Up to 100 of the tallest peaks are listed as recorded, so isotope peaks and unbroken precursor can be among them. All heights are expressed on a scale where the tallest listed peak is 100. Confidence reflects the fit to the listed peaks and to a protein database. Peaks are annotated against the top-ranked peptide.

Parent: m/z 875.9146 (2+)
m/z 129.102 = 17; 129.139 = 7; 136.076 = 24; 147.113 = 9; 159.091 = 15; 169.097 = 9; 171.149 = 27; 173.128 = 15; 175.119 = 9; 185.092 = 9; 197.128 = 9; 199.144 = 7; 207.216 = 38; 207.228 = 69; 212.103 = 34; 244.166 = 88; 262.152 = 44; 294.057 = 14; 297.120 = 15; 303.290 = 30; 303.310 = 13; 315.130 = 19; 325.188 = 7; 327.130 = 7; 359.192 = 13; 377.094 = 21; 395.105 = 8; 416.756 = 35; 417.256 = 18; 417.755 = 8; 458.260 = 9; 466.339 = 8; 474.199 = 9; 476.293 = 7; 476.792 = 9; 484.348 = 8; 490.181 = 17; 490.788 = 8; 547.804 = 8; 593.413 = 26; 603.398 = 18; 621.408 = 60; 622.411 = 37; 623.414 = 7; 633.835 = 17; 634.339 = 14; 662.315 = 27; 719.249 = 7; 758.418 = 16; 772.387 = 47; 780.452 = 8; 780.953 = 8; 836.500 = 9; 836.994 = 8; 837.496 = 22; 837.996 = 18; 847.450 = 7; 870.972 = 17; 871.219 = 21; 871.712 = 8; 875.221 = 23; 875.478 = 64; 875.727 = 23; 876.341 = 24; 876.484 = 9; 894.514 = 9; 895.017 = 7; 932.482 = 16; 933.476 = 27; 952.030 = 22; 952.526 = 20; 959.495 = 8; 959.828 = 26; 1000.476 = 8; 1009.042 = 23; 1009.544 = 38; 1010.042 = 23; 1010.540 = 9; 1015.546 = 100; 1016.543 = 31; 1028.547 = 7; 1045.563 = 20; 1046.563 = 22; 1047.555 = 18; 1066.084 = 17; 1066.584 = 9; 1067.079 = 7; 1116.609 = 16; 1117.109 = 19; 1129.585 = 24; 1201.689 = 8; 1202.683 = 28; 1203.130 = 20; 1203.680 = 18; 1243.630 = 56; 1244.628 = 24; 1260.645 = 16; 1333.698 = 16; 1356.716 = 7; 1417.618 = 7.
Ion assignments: 147.11 [y1 +K], 244.17 [y2 +P], 359.19 [y3 +D], 458.26 [y4 +V], 847.45 [y7 +EFI], 1015.55 [y9 +PA], 1129.59 [y10 +N], 1243.63 [y11 +N], 1356.72 [y12 +I], 294.06 [b3 +SGC(+45.99)], 395.11 [b4 +T], 129.10 [y1-H2O], 377.09 [b4-H2O], 490.18 [b5-H2O], 719.25 [b7-NH3], 1016.54 [y9 iso1], 1244.63 [y11 iso1]
Call: SGC(+45.99)TINNPAEFIVDPK
Match probability: 99%
Other contenders: nothing close
Calculated monoisotopic mass: 1749.8066 Da
Error: +4.6 ppm
Matched intensity: 23%
Protein match: Filamin-B (Flnb, Q80X90)
Protein positions: 658-673

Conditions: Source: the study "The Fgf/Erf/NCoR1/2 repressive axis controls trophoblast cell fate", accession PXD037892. The origin of the sample is Mus musculus. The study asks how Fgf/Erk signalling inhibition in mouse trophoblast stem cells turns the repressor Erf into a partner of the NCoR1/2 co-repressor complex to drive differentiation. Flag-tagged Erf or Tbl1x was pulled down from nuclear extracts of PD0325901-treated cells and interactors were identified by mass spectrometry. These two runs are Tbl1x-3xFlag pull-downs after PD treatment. Anti-FLAG M2 co-immunoprecipitation from nuclear extracts of Tbl1x-3xFlag trophoblast stem cells; on-bead trypsin/LysC digestion; nano RSLC coupled to Orbitrap Fusion Lumos or Q Exactive HF. Sample conditions: strain: TSGFP trophoblast stem cell line; material: trophoblast stem cells; genotype: Tbl1x-3xFlag overexpression; treatment: PD0325901; dose: 3 µM; extract: anti-FLAG co-immunoprecipitation of nuclear extract, on-bead digest; method: Q Exactive HF. Protein cleavage by trypsin. The technique used to fragment the peptides was HCD.